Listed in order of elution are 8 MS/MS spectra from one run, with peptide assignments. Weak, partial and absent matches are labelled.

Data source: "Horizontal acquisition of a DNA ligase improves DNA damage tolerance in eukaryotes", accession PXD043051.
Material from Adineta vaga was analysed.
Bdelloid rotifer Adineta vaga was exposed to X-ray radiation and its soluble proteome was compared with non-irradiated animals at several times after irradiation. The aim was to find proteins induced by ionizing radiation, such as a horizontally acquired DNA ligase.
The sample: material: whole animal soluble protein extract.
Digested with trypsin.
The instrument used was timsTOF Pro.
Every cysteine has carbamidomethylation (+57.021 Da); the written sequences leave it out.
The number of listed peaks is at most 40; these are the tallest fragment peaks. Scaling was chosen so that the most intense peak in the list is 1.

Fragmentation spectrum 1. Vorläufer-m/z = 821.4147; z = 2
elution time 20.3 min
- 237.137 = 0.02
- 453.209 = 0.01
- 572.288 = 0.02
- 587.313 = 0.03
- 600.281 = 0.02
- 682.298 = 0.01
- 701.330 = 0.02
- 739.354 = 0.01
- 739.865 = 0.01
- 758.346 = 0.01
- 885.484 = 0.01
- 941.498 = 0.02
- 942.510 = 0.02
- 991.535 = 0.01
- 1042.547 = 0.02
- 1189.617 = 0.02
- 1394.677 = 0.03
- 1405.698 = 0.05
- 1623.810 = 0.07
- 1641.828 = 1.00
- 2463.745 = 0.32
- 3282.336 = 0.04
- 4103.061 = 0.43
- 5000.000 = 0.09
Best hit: HVTDFTGPTVTHTTK, 90%
Mods: none
Calculated monoisotopic mass: 1640.8158 Da
Intensity explained: 56%
Assigned peaks:
- 237.137 = 0.02 b2
- 453.209 = 0.01 b4
- 572.288 = 0.02 none
- 587.313 = 0.03 y5
- 600.281 = 0.02 b5
- 682.298 = 0.01 none
- 701.330 = 0.02 b6
- 739.354 = 0.01 b14-H2O^2
- 739.865 = 0.01 none
- 758.346 = 0.01 b7
- 885.484 = 0.01 none
- 941.498 = 0.02 y9
- 942.510 = 0.02 y9 isotope
- 991.535 = 0.01 none
- 1042.547 = 0.02 y10
- 1189.617 = 0.02 y11
- 1394.677 = 0.03 b13
- 1405.698 = 0.05 y13
- 1623.810 = 0.07 none
- 1641.828 = 1.00 prec
- 2463.745 = 0.32 none
- 3282.336 = 0.04 none
- 4103.061 = 0.43 none
- 5000.000 = 0.09 none

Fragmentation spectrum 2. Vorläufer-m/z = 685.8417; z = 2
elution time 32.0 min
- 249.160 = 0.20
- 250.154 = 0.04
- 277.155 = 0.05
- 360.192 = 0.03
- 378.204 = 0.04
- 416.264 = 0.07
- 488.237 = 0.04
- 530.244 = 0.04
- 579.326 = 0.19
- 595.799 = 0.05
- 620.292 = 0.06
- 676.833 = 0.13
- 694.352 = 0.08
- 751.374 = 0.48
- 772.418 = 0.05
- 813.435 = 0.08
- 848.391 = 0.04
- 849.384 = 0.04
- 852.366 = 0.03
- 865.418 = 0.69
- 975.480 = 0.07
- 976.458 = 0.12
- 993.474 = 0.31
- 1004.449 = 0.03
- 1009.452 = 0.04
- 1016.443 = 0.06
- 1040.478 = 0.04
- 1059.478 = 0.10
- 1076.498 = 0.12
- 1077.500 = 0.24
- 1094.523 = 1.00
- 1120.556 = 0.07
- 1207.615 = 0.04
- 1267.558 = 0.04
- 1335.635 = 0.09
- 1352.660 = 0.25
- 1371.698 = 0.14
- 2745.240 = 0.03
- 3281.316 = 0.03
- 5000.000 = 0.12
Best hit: YITQNGDYQIR, 99%
Mods: none
Calculated monoisotopic mass: 1369.6626 Da
Intensity explained: 71%
Assigned peaks:
- 249.160 = 0.20 a2
- 250.154 = 0.04 none
- 277.155 = 0.05 b2
- 360.192 = 0.03 b3-H2O
- 378.204 = 0.04 b3
- 416.264 = 0.07 y3
- 488.237 = 0.04 y8-H2O^2
- 530.244 = 0.04 none
- 579.326 = 0.19 y4
- 595.799 = 0.05 y10-NH3^2
- 620.292 = 0.06 none
- 676.833 = 0.13 prec-H2O^2
- 694.352 = 0.08 y5
- 751.374 = 0.48 y6
- 772.418 = 0.05 none
- 813.435 = 0.08 none
- 848.391 = 0.04 y7-NH3
- 849.384 = 0.04 none
- 852.366 = 0.03 none
- 865.418 = 0.69 y7
- 975.480 = 0.07 none
- 976.458 = 0.12 y8-NH3
- 993.474 = 0.31 y8
- 1004.449 = 0.03 none
- 1009.452 = 0.04 none
- 1016.443 = 0.06 none
- 1040.478 = 0.04 none
- 1059.478 = 0.10 none
- 1076.498 = 0.12 none
- 1077.500 = 0.24 y9-NH3
- 1094.523 = 1.00 y9
- 1120.556 = 0.07 none
- 1207.615 = 0.04 y10
- 1267.558 = 0.04 none
- 1335.635 = 0.09 none
- 1352.660 = 0.25 none
- 1371.698 = 0.14 none
- 2745.240 = 0.03 none
- 3281.316 = 0.03 none
- 5000.000 = 0.12 none

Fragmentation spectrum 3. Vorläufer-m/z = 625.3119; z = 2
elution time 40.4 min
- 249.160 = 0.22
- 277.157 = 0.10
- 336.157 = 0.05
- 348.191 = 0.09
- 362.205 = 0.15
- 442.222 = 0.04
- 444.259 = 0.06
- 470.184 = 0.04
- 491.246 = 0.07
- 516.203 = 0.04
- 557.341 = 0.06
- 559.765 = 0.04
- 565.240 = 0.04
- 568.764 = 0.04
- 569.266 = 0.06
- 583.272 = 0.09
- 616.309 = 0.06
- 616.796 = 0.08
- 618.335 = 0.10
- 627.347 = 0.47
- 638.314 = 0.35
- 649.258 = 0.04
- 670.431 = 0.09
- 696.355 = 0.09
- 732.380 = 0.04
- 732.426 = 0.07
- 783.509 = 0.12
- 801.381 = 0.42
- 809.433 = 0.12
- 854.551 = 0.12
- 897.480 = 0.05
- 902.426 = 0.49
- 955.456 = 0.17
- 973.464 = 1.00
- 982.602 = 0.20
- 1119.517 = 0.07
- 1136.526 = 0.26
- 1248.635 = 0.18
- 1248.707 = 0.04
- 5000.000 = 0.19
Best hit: LYATYFEGSAK, 99%
Mods: none
Calculated monoisotopic mass: 1248.6027 Da
Intensity explained: 60%
Assigned peaks:
- 249.160 = 0.22 a2
- 277.157 = 0.10 b2
- 336.157 = 0.05 YAT internal
- 348.191 = 0.09 b3
- 362.205 = 0.15 y4
- 442.222 = 0.04 none
- 444.259 = 0.06 none
- 470.184 = 0.04 none
- 491.246 = 0.07 y5
- 516.203 = 0.04 none
- 557.341 = 0.06 none
- 559.765 = 0.04 y10-H2O^2
- 565.240 = 0.04 none
- 568.764 = 0.04 y10^2
- 569.266 = 0.06 none
- 583.272 = 0.09 none
- 616.309 = 0.06 prec-H2O^2
- 616.796 = 0.08 prec-NH3^2
- 618.335 = 0.10 none
- 627.347 = 0.47 none
- 638.314 = 0.35 y6
- 649.258 = 0.04 none
- 670.431 = 0.09 none
- 696.355 = 0.09 none
- 732.380 = 0.04 none
- 732.426 = 0.07 none
- 783.509 = 0.12 none
- 801.381 = 0.42 y7
- 809.433 = 0.12 none
- 854.551 = 0.12 none
- 897.480 = 0.05 none
- 902.426 = 0.49 y8
- 955.456 = 0.17 y9-H2O
- 973.464 = 1.00 y9
- 982.602 = 0.20 none
- 1119.517 = 0.07 none
- 1136.526 = 0.26 y10
- 1248.635 = 0.18 none
- 1248.707 = 0.04 none
- 5000.000 = 0.19 none

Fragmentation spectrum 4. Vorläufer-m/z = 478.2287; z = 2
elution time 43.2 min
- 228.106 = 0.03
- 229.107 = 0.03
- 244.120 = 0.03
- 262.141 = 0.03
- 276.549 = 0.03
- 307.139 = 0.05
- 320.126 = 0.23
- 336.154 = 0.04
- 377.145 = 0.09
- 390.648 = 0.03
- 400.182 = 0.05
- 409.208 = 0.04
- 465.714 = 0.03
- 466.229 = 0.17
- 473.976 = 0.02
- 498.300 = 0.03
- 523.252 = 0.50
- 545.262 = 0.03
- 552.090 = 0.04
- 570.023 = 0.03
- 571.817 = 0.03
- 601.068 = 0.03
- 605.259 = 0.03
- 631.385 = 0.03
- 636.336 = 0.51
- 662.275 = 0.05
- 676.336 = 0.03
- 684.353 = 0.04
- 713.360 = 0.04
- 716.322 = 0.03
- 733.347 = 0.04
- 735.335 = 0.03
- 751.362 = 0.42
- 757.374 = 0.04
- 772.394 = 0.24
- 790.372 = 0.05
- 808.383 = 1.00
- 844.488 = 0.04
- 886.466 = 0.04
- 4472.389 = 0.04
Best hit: FGDLGGFDK, 99%
Mods: none
Calculated monoisotopic mass: 954.4447 Da
Intensity explained: 72%
Assigned peaks:
- 228.106 = 0.03 none
- 229.107 = 0.03 none
- 244.120 = 0.03 none
- 262.141 = 0.03 y2
- 276.549 = 0.03 none
- 307.139 = 0.05 none
- 320.126 = 0.23 b3
- 336.154 = 0.04 none
- 377.145 = 0.09 GGFD internal
- 390.648 = 0.03 none
- 400.182 = 0.05 none
- 409.208 = 0.04 y3
- 465.714 = 0.03 none
- 466.229 = 0.17 y4
- 473.976 = 0.02 none
- 498.300 = 0.03 none
- 523.252 = 0.50 y5
- 545.262 = 0.03 none
- 552.090 = 0.04 none
- 570.023 = 0.03 none
- 571.817 = 0.03 none
- 601.068 = 0.03 none
- 605.259 = 0.03 none
- 631.385 = 0.03 none
- 636.336 = 0.51 y6
- 662.275 = 0.05 none
- 676.336 = 0.03 none
- 684.353 = 0.04 none
- 713.360 = 0.04 none
- 716.322 = 0.03 none
- 733.347 = 0.04 y7-H2O
- 735.335 = 0.03 none
- 751.362 = 0.42 y7
- 757.374 = 0.04 none
- 772.394 = 0.24 none
- 790.372 = 0.05 y8-H2O
- 808.383 = 1.00 y8
- 844.488 = 0.04 none
- 886.466 = 0.04 none
- 4472.389 = 0.04 none

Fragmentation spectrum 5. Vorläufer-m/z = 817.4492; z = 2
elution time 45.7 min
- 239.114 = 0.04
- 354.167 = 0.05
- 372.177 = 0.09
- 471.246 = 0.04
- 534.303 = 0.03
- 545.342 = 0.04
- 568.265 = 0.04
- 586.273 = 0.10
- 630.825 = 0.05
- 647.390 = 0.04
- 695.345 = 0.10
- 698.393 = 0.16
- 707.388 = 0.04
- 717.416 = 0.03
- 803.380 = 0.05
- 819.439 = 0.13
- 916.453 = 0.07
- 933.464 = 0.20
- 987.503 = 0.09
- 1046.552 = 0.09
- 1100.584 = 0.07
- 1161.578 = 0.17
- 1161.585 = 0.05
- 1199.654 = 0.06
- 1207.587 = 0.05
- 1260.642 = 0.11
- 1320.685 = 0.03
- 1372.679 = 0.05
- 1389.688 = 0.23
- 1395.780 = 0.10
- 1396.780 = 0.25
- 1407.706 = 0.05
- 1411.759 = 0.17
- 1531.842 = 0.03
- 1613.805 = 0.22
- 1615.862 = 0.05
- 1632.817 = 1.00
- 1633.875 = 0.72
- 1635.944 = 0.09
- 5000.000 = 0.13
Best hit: THPVVLALEQYAHR, 90%
Mods: none
Calculated monoisotopic mass: 1632.8736 Da
Intensity explained: 27%
Assigned peaks:
- 239.114 = 0.04 b2
- 354.167 = 0.05 none
- 372.177 = 0.09 none
- 471.246 = 0.04 none
- 534.303 = 0.03 b5
- 545.342 = 0.04 none
- 568.265 = 0.04 none
- 586.273 = 0.10 none
- 630.825 = 0.05 none
- 647.390 = 0.04 b6
- 695.345 = 0.10 none
- 698.393 = 0.16 y12^2
- 707.388 = 0.04 none
- 717.416 = 0.03 none
- 803.380 = 0.05 y6
- 819.439 = 0.13 none
- 916.453 = 0.07 none
- 933.464 = 0.20 none
- 987.503 = 0.09 y8
- 1046.552 = 0.09 none
- 1100.584 = 0.07 y9
- 1161.578 = 0.17 none
- 1161.585 = 0.05 none
- 1199.654 = 0.06 y10
- 1207.587 = 0.05 none
- 1260.642 = 0.11 none
- 1320.685 = 0.03 none
- 1372.679 = 0.05 none
- 1389.688 = 0.23 none
- 1395.780 = 0.10 y12
- 1396.780 = 0.25 none
- 1407.706 = 0.05 none
- 1411.759 = 0.17 none
- 1531.842 = 0.03 none
- 1613.805 = 0.22 none
- 1615.862 = 0.05 none
- 1632.817 = 1.00 none
- 1633.875 = 0.72 prec
- 1635.944 = 0.09 none
- 5000.000 = 0.13 none

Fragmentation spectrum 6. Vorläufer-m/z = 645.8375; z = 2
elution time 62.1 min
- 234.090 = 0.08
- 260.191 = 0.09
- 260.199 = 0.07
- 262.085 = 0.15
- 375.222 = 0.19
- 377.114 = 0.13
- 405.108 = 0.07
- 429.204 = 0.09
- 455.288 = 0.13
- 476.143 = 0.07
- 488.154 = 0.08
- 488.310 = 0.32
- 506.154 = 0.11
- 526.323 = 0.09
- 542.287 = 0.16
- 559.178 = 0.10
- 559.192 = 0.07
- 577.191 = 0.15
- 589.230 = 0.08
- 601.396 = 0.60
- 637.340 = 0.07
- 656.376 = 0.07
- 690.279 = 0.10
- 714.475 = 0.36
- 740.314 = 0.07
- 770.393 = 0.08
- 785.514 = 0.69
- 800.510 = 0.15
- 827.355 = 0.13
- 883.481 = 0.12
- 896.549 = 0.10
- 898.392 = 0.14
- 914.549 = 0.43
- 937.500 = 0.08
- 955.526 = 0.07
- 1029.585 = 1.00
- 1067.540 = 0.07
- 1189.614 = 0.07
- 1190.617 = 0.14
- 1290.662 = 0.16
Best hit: TCDEAILLDLK, 99%
Mods: only the fixed ones
Calculated monoisotopic mass: 1289.6537 Da
Intensity explained: 74%
Assigned peaks:
- 234.090 = 0.08 a2
- 260.191 = 0.09 none
- 260.199 = 0.07 y2
- 262.085 = 0.15 b2
- 375.222 = 0.19 y3
- 377.114 = 0.13 b3
- 405.108 = 0.07 CDE internal
- 429.204 = 0.09 none
- 455.288 = 0.13 ILLD internal
- 476.143 = 0.07 CDEA internal
- 488.154 = 0.08 b4-H2O
- 488.310 = 0.32 y4
- 506.154 = 0.11 b4
- 526.323 = 0.09 none
- 542.287 = 0.16 none
- 559.178 = 0.10 b5-H2O
- 559.192 = 0.07 none
- 577.191 = 0.15 b5
- 589.230 = 0.08 none
- 601.396 = 0.60 y5
- 637.340 = 0.07 none
- 656.376 = 0.07 none
- 690.279 = 0.10 b6
- 714.475 = 0.36 y6
- 740.314 = 0.07 none
- 770.393 = 0.08 none
- 785.514 = 0.69 y7
- 800.510 = 0.15 none
- 827.355 = 0.13 none
- 883.481 = 0.12 none
- 896.549 = 0.10 y8-H2O
- 898.392 = 0.14 none
- 914.549 = 0.43 y8
- 937.500 = 0.08 none
- 955.526 = 0.07 none
- 1029.585 = 1.00 y9
- 1067.540 = 0.07 none
- 1189.614 = 0.07 y10
- 1190.617 = 0.14 none
- 1290.662 = 0.16 prec

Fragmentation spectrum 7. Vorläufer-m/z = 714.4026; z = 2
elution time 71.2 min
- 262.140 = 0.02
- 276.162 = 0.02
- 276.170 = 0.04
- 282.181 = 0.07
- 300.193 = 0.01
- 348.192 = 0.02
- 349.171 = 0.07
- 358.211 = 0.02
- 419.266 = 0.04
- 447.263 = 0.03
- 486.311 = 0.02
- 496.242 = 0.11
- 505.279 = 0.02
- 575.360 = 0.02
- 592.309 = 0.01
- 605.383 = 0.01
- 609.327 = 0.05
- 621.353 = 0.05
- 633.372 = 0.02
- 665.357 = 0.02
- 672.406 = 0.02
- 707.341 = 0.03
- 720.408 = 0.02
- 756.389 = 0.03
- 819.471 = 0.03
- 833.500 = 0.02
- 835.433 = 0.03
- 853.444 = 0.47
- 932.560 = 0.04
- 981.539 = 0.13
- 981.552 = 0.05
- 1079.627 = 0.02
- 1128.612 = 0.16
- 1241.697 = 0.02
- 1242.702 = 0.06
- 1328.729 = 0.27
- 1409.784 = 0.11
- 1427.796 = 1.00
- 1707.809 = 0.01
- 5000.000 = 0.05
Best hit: VSLFKPFIFSDK, 99%
Mods: none
Calculated monoisotopic mass: 1426.7860 Da
Intensity explained: 88%
Assigned peaks:
- 262.140 = 0.02 y2
- 276.162 = 0.02 none
- 276.170 = 0.04 FK internal
- 282.181 = 0.07 b3-H2O
- 300.193 = 0.01 b3
- 348.192 = 0.02 SLF internal
- 349.171 = 0.07 y3
- 358.211 = 0.02 PFI internal
- 419.266 = 0.04 a4
- 447.263 = 0.03 b4
- 486.311 = 0.02 LFKP internal
- 496.242 = 0.11 y4
- 505.279 = 0.02 PFIF internal
- 575.360 = 0.02 b5
- 592.309 = 0.01 y5-NH3
- 605.383 = 0.01 none
- 609.327 = 0.05 y5
- 621.353 = 0.05 y10^2
- 633.372 = 0.02 none
- 665.357 = 0.02 none
- 672.406 = 0.02 b6
- 707.341 = 0.03 PFIFSD internal
- 720.408 = 0.02 none
- 756.389 = 0.03 y6
- 819.471 = 0.03 b7
- 833.500 = 0.02 none
- 835.433 = 0.03 y7-H2O
- 853.444 = 0.47 y7
- 932.560 = 0.04 b8
- 981.539 = 0.13 y8
- 981.552 = 0.05 none
- 1079.627 = 0.02 b9
- 1128.612 = 0.16 y9
- 1241.697 = 0.02 y10
- 1242.702 = 0.06 none
- 1328.729 = 0.27 y11
- 1409.784 = 0.11 none
- 1427.796 = 1.00 prec
- 1707.809 = 0.01 none
- 5000.000 = 0.05 none

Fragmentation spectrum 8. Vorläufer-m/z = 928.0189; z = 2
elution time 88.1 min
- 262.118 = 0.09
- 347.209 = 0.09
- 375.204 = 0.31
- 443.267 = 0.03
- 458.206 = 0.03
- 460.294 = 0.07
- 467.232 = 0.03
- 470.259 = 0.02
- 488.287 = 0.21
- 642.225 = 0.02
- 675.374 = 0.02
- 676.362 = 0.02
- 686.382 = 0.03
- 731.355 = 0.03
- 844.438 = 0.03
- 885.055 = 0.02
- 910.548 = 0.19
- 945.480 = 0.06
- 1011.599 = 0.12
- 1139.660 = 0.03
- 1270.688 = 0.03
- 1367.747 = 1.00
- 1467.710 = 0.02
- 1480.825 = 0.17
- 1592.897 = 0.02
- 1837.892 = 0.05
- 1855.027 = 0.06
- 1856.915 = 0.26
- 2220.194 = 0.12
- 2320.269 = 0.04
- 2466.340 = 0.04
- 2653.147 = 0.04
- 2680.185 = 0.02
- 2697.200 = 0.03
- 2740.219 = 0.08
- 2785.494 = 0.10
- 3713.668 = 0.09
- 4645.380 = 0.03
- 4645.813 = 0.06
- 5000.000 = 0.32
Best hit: GGFILPMQTPGANLILGR, 60% or GGFIIPMQTPGANLILGR, 30%
I/L variants: identical fragment masses.
Assigned peaks (first sequence):
- 262.118 = 0.09 b3
- 347.209 = 0.09 a4
- 375.204 = 0.31 b4
- 443.267 = 0.03 none
- 458.206 = 0.03 PMQT internal
- 460.294 = 0.07 a5
- 467.232 = 0.03 none
- 470.259 = 0.02 none
- 488.287 = 0.21 b5
- 642.225 = 0.02 none
- 675.374 = 0.02 y13-H2O^2
- 676.362 = 0.02 none
- 686.382 = 0.03 none
- 731.355 = 0.03 none
- 844.438 = 0.03 b8
- 885.055 = 0.02 none
- 910.548 = 0.19 y9
- 945.480 = 0.06 b9
- 1011.599 = 0.12 y10
- 1139.660 = 0.03 y11
- 1270.688 = 0.03 y12
- 1367.747 = 1.00 y13
- 1467.710 = 0.02 none
- 1480.825 = 0.17 y14
- 1592.897 = 0.02 none
- 1837.892 = 0.05 none
- 1855.027 = 0.06 prec
- 1856.915 = 0.26 none
- 2220.194 = 0.12 none
- 2320.269 = 0.04 none
- 2466.340 = 0.04 none
- 2653.147 = 0.04 none
- 2680.185 = 0.02 none
- 2697.200 = 0.03 none
- 2740.219 = 0.08 none
- 2785.494 = 0.10 none
- 3713.668 = 0.09 none
- 4645.380 = 0.03 none
- 4645.813 = 0.06 none
- 5000.000 = 0.32 none